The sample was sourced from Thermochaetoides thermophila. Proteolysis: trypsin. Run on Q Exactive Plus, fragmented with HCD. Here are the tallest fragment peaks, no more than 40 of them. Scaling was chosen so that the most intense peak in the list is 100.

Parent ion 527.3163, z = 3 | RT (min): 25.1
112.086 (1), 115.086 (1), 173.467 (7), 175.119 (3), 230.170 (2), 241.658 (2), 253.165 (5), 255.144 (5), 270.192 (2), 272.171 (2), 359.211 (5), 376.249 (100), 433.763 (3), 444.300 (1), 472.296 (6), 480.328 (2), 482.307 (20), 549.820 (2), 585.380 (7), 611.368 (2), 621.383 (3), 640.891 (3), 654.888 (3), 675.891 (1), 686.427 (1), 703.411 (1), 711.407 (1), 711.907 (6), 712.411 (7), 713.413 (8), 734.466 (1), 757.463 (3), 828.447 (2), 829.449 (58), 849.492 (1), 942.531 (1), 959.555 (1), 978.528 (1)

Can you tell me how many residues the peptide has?
It has 11 residues.

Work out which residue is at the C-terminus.
That is arginine (R).

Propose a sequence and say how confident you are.
1. [TMT6plex]-ELLEDLRPLPR (99%)

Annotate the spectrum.
y_6 2+ = 376.249 | b_5 = 829.449 | y_4 = 482.307 | b_3 = 585.380 | b_2 = 472.296 | y_2-NH3 = 255.144 | b_1 = 359.211 | y_7 2+ = 433.763 | b_9 2+ = 654.888 | y_1 = 175.119 | y_5-NH3 = 621.383 | y_2 = 272.171 | b_7 2+ = 549.820 | intact tag = 230.170 | internal-LRPL = 480.328 | y_10 2+ = 611.368 | y_4 2+ = 241.658 | internal-LR = 270.192 | y_8-NH3 = 978.528 | y_6-NH3 = 734.466 | y_7-NH3 = 849.492 | imm(R-NH3) = 112.086 | b_6 = 942.531 | b_10 2+ = 703.411 | a_2 = 444.300